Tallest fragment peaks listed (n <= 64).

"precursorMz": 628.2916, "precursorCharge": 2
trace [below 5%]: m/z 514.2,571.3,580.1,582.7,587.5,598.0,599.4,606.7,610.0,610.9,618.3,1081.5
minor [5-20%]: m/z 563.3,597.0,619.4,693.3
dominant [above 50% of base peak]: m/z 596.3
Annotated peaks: 563.3 [y5], 693.3 [b4], 1081.5 [b8], 619.4 [precursor-H2O++]
First choice: [+229.1629]-NSM[+15.9949]DATSER
Confidence: 60%
Next best: other, 40%
Neutral mass: 1254.569 Da

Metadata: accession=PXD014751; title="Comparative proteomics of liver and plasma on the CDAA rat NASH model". Material from Rattus norvegicus was analysed. Liver homogenised, or plasma depleted of six abundant proteins; SDS denaturation, TCEP/iodoacetamide, acetone precipitation, trypsin/LysC digest, TMT labelling, high-pH reversed-phase fractionation into 8 fractions; nanoLC C18 75 cm, Orbitrap Fusion Lumos SPS-MS3. Sample conditions: strain: Han Wistar (RjHan:WI); time: 12 weeks on diet; diet: CDAA and CSAA animals mixed in one TMT plex. The digestion used trypsin. Instrument: Orbitrap Fusion Lumos, CID. Expect fragment mass errors of up to 0.5 m/z.